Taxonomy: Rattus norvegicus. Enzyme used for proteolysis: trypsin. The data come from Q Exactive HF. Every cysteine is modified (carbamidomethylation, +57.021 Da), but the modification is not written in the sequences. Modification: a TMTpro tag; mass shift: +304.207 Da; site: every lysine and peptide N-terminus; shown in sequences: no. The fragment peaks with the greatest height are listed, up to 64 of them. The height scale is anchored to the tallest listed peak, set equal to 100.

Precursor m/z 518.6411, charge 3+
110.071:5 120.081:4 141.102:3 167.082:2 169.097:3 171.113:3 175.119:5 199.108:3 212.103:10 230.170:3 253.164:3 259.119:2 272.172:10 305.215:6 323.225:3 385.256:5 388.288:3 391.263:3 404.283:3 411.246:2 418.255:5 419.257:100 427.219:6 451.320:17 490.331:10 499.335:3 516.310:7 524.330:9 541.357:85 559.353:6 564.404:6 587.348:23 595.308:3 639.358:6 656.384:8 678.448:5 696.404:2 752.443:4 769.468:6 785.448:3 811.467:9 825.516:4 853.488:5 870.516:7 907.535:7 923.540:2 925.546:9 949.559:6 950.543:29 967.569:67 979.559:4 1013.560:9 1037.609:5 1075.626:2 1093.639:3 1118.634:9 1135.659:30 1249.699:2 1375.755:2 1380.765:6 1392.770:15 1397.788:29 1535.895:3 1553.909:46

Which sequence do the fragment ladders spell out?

The precursor, m/z 518.6411 with charge state 3+, has neutral mass 1552.901 Da.

y series read C-terminus first; origin at water plus a proton (19.018):
y1 175.119: +156.101 = R
y2 272.172: +97.053 = P
y4 541.357: +269.185 = a gap that fits L/I + R (order open)
y5 656.384: +115.027 = D
y6 769.468: +113.084 = L/I
y7 870.516: +101.048 = T
y8 967.569: +97.053 = P
y10 1135.659: +168.090 = a gap that fits A + P (order open)
Step from the final y ion to the whole peptide (MH+): 418.25 = N with the terminal +304.21

b series, read from the N-terminus, starting from a proton (1.007):
b1 419.257: +418.250 = N with the terminal +304.21
b2 516.310: +97.053 = P
b3 587.348: +71.038 = A
b5 785.448: +198.100 = a gap that fits P + T (order open)
b7 1013.560: +228.112 = a gap that fits D + L/I, or E + V, or M + P (order open)

Combined: NPAPTLD<gap 269.185>PR. These steps give only the mass of each gap. L = Leu or Ile.

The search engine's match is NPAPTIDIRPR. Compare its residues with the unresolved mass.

269.185: IR, 269.185 by calculation
Calculated mass 1552.901 Da; observed 1552.901 Da.

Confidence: 99%
Matched peaks: b1 (419.257) | y4 (541.357) | y8 (967.569) | precursor (1553.909) | y10 (1135.659) | y8-NH3 (950.543) | b3 (587.348) | y2 (272.172) | y4-NH3 (524.330) | y10-NH3 (1118.634) | b7 (1013.560) | y5 (656.384) | b2 (516.310) | y7 (870.516) | y6 (769.468) | int. PTID (427.219) | y5-NH3 (639.358) | a3 (559.353) | intact tag (305.215) | y8-H2O (949.559) | y7-NH3 (853.488) | y1 (175.119) | y6-NH3 (752.443) | a1 (391.263) | int. PT-CO (171.113) | int. PA-CO (141.102) | int. PT (199.108) | b5 (785.448) | int. PA (169.097) | int. PAPTID (595.308) | int. PTIDIR (696.404) | y3-NH3 (411.246)